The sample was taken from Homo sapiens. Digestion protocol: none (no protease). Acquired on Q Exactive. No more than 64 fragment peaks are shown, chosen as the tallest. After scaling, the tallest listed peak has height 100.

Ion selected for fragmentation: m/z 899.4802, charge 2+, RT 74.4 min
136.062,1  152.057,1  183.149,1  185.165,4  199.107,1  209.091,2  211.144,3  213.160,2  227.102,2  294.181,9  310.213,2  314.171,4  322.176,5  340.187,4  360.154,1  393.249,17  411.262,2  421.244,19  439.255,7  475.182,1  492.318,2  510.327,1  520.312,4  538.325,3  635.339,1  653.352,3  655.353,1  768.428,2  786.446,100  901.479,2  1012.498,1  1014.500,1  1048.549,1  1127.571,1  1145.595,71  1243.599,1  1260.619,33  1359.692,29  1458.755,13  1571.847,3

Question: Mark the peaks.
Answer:
786.446  y8
901.479  y9
1048.549  y10
1145.595  y11
1260.619  y12
1359.692  y13
1458.755  y14
1571.847  y15
227.102  b2
340.187  b3
439.255  b4
538.325  b5
653.352  b6
1012.498  b9
768.428  y8-H2O
1127.571  y11-H2O
1243.599  y12-NH3
209.091  b2-H2O
322.176  b3-H2O
421.244  b4-H2O
520.312  b5-H2O
635.339  b6-H2O
199.107  a2
411.262  a4
510.327  a5
183.149  PI-CO internal
185.165  IV-CO internal
211.144  PI internal
213.160  IV internal
310.213  PIV internal
314.171  VVD internal
360.154  DPF internal
475.182  DPFD internal

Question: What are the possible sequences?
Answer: EPIVVDPFDPRGSGSLL
Probability: 99%

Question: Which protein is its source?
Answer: E3 ubiquitin-protein ligase CBL (CBL, P22681), residues 427 to 443.

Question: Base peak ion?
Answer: Ion y8 is the peak at m/z 786.446: the last 8 residues (PRGSGSLL), charge 1+.